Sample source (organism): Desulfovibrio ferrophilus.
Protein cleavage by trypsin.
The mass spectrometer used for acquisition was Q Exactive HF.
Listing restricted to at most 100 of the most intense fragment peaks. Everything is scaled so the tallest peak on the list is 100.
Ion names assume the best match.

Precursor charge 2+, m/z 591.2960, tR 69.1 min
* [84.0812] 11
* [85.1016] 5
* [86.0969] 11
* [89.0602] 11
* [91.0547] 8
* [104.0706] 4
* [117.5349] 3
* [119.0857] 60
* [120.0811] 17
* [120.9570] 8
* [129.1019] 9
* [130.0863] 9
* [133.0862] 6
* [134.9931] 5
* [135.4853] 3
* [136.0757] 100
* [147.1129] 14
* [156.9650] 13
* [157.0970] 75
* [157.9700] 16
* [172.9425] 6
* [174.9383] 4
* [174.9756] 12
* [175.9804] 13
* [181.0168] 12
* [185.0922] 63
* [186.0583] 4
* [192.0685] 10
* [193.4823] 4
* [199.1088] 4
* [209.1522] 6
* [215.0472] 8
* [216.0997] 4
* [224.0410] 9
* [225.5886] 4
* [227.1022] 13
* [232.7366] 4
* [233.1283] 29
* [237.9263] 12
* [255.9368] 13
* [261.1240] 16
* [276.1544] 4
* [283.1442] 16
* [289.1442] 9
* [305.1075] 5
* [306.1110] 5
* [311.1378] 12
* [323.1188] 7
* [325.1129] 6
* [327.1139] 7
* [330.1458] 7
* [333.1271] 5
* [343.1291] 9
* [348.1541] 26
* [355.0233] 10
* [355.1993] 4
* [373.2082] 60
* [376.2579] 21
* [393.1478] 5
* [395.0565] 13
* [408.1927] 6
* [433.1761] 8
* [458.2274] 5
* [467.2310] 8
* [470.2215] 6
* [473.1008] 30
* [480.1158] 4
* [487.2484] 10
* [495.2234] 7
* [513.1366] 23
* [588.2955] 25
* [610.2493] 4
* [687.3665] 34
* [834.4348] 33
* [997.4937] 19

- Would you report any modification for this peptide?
  The answer is no.

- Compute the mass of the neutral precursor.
  The m/z less the proton mass (1.00728), all multiplied by 2, is 1180.577 Da.

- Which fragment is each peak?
  84.0812  K-17 immonium
120.0811  F immonium
129.1019  y1-18
130.0863  y1-17
136.0757  Y immonium
147.1129  y1
157.0970  a2
185.0922  b2
199.1088  internal-PE-28
216.0997  internal-TN
227.1022  internal-PE
233.1283  internal-PY-28
261.1240  internal-PY
276.1544  y2
283.1442  internal-YF-28
311.1378  internal-YF
330.1458  b3-18
348.1541  b3
355.1993  y3-18
373.2082  y3
408.1927  internal-PYF
467.2310  a4
470.2215  y4-17
487.2484  y4
495.2234  b4
588.2955  y5
687.3665  y6
834.4348  y7
997.4937  y8

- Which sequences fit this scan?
  SPYFVTNPEK
Probability: 99%
Other possibilities: none close